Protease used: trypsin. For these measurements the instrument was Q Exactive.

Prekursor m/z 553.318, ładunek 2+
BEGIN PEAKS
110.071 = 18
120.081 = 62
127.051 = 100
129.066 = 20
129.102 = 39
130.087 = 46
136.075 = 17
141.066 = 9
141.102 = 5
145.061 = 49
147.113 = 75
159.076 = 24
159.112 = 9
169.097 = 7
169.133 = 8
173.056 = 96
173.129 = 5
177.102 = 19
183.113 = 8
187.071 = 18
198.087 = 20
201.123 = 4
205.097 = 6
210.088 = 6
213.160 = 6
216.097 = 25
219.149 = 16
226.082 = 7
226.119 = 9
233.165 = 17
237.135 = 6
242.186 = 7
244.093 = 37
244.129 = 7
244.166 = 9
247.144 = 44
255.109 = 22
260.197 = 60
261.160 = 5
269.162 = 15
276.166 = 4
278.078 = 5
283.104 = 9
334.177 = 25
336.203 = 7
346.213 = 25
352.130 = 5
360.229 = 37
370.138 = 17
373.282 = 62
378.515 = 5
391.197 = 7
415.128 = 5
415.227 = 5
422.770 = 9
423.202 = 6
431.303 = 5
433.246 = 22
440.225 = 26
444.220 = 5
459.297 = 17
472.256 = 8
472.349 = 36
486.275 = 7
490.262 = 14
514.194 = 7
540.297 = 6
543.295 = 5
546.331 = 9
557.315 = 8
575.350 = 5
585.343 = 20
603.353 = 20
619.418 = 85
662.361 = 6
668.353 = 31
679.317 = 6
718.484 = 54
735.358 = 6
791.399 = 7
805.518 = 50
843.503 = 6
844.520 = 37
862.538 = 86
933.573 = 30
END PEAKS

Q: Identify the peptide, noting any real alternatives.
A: {"GDAGSVFVLIK": "very strong"}

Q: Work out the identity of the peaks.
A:
  147.113 y1
  260.197 y2
  373.282 y3
  472.349 y4
  619.418 y5
  718.484 y6
  805.518 y7
  862.538 y8
  933.573 y9
  173.056 b2
  244.093 b3
  129.102 y1-18
  130.087 y1-17
  242.186 y2-18
  422.770 y8-18(2+)
  226.082 b3-18
  283.104 b4-18
  370.138 b5-18
  145.061 a2
  216.097 a3
  129.066 int AG
  159.076 int DA-28
  187.071 int DA
  213.160 int VL
  219.149 int VF-28
  226.119 int GSV-18
  244.129 int GSV
  247.144 int VF
  334.177 int SVF
  346.213 int VFV
  360.229 int FVL
  391.197 int GSVF
  433.246 int SVFV
  459.297 int VFVL
  120.081 immonium F